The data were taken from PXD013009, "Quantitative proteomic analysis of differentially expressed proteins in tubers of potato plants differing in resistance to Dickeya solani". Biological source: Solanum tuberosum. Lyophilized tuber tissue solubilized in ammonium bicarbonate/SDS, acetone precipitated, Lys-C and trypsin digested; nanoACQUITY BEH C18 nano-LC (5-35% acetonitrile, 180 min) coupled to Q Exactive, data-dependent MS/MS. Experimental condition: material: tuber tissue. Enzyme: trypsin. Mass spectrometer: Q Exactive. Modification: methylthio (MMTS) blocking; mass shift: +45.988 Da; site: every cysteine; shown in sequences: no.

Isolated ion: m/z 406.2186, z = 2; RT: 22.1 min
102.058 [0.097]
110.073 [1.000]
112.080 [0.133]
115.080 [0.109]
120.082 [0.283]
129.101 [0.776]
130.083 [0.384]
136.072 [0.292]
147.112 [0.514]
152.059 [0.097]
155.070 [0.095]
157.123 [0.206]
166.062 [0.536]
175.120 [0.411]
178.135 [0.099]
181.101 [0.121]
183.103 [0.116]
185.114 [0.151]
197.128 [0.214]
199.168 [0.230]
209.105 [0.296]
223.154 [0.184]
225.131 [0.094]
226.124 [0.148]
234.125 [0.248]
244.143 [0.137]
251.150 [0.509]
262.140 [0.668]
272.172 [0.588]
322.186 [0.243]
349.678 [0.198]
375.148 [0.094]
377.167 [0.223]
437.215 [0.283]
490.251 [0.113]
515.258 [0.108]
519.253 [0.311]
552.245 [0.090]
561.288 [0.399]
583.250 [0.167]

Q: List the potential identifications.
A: IHAIDDK (0.99)

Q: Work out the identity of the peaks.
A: 110.073 H immonium | 129.101 y1-H2O | 147.112 y1 | 223.154 a2 | 251.150 b2 | 262.140 y2 | 322.186 b3 | 349.678 y6(2+) | 377.167 y3 | 437.215 int(HAID) | 490.251 y4 | 561.288 y5

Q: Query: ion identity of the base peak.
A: The peak at m/z 110.073 is assigned to H immonium, which represents the immonium ion of histidine.